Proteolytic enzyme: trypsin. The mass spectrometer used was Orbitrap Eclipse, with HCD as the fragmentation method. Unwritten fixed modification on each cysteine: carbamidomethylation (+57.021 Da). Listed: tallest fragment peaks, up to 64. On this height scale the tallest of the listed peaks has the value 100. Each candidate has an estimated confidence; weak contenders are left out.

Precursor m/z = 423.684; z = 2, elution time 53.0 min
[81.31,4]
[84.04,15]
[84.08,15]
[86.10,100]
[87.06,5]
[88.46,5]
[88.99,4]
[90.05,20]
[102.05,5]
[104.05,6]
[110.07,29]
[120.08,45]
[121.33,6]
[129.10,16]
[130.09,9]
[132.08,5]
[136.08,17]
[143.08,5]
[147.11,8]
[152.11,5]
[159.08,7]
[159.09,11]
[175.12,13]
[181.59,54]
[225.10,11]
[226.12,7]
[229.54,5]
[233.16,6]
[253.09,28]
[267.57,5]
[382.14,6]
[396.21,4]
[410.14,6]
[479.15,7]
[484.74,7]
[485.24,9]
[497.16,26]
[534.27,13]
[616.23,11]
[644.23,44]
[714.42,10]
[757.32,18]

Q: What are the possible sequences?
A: DHEDFLA
P(correct): 95%
Close rivals: none

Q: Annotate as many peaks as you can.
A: 84.04 immonium E-H2O, 86.10 immonium L/I, 90.05 y1, 102.05 immonium E, 110.07 immonium H, 120.08 immonium F, 225.10 a2, 253.09 b2, 382.14 b3, 479.15 b4-H2O, 497.16 b4, 616.23 a5, 644.23 b5, 757.32 b6

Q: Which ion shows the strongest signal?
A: The ion immonium L/I gives the peak at m/z 86.10; it corresponds to the immonium ion of leucine or isoleucine.

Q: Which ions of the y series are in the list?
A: y1.

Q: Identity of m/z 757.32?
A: The peak at m/z 757.32 is assigned to b6, which represents the first 6 residues (DHEDFL), charge 1+.

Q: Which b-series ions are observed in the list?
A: b2, b3, b4, b5 and b6.